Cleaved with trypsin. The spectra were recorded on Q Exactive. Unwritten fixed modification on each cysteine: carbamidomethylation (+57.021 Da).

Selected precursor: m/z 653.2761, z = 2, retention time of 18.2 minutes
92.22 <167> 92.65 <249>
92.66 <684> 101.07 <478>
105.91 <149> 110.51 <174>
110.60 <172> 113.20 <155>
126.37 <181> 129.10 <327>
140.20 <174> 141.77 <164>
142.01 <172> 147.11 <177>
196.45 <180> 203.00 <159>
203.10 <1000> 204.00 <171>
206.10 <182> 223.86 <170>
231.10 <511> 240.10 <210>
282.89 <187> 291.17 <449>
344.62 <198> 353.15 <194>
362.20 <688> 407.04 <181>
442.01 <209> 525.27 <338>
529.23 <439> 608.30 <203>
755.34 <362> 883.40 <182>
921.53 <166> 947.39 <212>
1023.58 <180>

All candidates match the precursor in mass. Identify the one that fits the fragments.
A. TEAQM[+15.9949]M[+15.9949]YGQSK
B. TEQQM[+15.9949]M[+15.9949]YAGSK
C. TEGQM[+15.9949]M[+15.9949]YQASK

B fits best. Matched b and y ions by option: 3 for A, 5 for B and 2 for C.

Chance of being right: 99%
Labelled peaks: imm. Q (101.07), y1-H2O (129.10), y1 (147.11), a2 (203.10), b2 (231.10), y3 (291.17), y4 (362.20), y5 (525.27), y9-H2O^2 (529.23), y6-CH4SO (608.30), y7-CH4SO (755.34), y8-CH4SO (883.40)